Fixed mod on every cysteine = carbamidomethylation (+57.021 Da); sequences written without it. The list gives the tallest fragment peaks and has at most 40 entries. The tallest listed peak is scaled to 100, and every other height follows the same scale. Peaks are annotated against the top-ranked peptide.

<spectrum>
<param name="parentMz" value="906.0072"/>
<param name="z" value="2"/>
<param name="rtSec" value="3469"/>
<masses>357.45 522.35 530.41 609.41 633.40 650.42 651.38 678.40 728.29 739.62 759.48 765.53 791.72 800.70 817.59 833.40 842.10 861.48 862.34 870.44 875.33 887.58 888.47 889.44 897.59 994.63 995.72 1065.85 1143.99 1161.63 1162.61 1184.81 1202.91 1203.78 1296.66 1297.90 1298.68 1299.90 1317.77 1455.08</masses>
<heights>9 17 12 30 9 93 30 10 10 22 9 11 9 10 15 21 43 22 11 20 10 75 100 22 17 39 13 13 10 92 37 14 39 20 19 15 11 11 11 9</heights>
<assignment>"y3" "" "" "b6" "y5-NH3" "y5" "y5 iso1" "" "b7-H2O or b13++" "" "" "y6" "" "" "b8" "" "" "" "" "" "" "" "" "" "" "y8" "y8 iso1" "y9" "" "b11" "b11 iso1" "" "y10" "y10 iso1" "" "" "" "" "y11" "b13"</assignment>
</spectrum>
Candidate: IPAIVDHATQDHRPLK [90%]
Bond coverage: 7 of 15
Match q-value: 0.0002
Protein's organism: Myxococcus xanthus
Measured neutral mass: 1810.000 Da

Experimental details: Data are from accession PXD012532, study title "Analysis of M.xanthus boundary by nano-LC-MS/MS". Sample species: Myxococcus xanthus DK 1622. Conditions of this sample: strain: DK1622; material: colony cells from interaction zone; medium: CTT agar (1.5%); pairing: wild type with wild type (non-boundary); genotype: wild type. The digesting enzyme was trypsin. Setup: LTQ Orbitrap Velos, CID. Expect fragment mass errors of up to 0.5 m/z.